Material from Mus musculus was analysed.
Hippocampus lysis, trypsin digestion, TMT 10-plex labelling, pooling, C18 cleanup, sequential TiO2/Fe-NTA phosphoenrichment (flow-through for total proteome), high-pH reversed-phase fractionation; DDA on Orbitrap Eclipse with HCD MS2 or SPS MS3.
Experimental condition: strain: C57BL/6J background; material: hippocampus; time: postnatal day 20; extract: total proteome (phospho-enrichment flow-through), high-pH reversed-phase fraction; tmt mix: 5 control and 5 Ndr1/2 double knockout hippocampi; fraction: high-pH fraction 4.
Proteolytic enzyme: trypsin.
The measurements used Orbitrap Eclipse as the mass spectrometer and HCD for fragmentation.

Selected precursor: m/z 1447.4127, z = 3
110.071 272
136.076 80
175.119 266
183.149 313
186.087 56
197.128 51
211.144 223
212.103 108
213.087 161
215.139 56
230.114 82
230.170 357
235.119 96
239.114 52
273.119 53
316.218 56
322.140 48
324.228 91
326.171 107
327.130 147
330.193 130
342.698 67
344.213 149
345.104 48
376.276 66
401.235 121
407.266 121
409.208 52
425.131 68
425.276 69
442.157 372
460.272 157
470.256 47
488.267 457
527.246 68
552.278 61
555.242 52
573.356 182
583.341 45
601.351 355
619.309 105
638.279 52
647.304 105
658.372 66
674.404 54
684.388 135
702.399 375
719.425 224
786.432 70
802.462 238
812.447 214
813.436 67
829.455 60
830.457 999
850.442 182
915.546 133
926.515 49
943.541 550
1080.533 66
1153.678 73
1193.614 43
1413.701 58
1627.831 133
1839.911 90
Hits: {"[TMT6plex]-NGSITQIPILTMPNDDITHPIPDLTGYITEGQIYVDR": "fairly confident"}
Elemental formula: C190[13C]4H308N47[15N]O62S; Monoisotopic mass: 4339.2249 Da; Error: -2.0 ppm; Explained intensity: 88%; Backbone bonds with an ion: 16 of 36
Labelled peaks:
b6+ 830.46
b7+ 943.54
b3+ 488.27
b5+ 702.40
int. PNDD 442.16
intact tag 230.17
b4+ 601.35
int. IP-CO 183.15
imm(H) 110.07
y1+ 175.12
a6+ 802.46
int. IP 211.14
b6-H2O+ 812.45
a4+ 573.36
y7+ 850.44
int. PD 213.09
a3+ 460.27
b1+ 344.21
int. PND 327.13
b5-H2O+ 684.39
a7+ 915.55
y14+ 1627.83
b2+ 401.24
int. PN 212.10
int. IPD 326.17
int. PDLTGY 647.30
int. HP 235.12
int. IPI 324.23
y16+ 1839.91
int. TQ 230.11
imm(Y) 136.08
b9+ 1153.68
int. PILT 425.28
b6-NH3+ 813.44
y9+ 1080.53
y4+ 552.28
y12+ 1413.70
int. GQ 186.09
a1+ 316.22
int. IT 215.14
a5+ 674.40
y2-NH3+ 273.12
int. PNDDI 555.24
int. TH 239.11
int. IT-H2O 197.13
b7-NH3+ 926.52
int. NDD 345.10
int. TGY 322.14
b3-H2O+ 470.26
b4-H2O+ 583.34
y10+ 1193.61